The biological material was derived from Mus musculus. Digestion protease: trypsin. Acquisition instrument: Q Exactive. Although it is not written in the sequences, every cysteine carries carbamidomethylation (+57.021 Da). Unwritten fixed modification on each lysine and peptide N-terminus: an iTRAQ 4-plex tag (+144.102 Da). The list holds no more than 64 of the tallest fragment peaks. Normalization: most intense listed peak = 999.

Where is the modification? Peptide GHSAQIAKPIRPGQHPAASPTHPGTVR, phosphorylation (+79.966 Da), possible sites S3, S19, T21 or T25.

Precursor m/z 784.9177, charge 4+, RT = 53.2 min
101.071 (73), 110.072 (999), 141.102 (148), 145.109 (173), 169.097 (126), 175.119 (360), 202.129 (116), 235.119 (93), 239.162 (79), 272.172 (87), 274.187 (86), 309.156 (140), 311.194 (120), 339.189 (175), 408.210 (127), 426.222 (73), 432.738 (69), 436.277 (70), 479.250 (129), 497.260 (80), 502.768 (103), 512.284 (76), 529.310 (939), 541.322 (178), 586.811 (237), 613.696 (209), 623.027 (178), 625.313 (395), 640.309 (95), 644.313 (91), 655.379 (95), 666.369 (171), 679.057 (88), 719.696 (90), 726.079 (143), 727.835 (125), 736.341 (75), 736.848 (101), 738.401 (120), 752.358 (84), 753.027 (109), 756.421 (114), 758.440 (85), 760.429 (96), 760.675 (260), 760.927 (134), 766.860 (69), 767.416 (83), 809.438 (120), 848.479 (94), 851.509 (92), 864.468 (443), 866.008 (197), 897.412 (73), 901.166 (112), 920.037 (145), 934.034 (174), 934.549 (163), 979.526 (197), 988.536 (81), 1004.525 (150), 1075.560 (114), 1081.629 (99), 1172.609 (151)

Judged by y8++ at 432.738, y7 at 767.416 and y8 at 864.468, the fit is to S19 and not to T21. Ion(s) y5 at 529.310, y6 at 666.369 and y8 at 864.468: match for S19, no match for T25. The evidence from b8++ at 541.322, b15+++ at 623.027 and b5 at 625.313 fits S19 and not S3. S19 is the site: GHSAQIAKPIRPGQHPAAS[Phospho]PTHPGTVR.

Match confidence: 99%
Fragment assignments: [(101.071, "imm Q"), (110.072, "imm H"), (141.102, "internal PA-CO"), (145.109, "whole tag"), (169.097, "internal PA"), (175.119, "y1"), (202.129, "b1"), (235.119, "internal HP"), (274.187, "y2"), (311.194, "a2"), (339.189, "b2"), (408.210, "b3-H2O"), (426.222, "b3"), (432.738, "y8++"), (479.250, "b4-H2O"), (497.260, "b4"), (502.768, "y10-H3PO4++"), (512.284, "y5-NH3"), (529.310, "y5"), (541.322, "b8++"), (586.811, "y12-H3PO4++"), (623.027, "b15+++"), (625.313, "b5"), (655.379, "b16+++"), (666.369, "y6"), (679.057, "b17+++"), (738.401, "b6"), (760.429, "prec-H3PO4++++"), (760.675, "prec-H3PO4++++ 13C"), (760.927, "prec-H3PO4++++ 13C2"), (767.416, "y7"), (809.438, "b7"), (864.468, "y8"), (934.034, "b15++"), (979.526, "y19-H3PO4++"), (1004.525, "y10-H3PO4"), (1075.560, "y11-H3PO4"), (1081.629, "b8"), (1172.609, "y12-H3PO4")]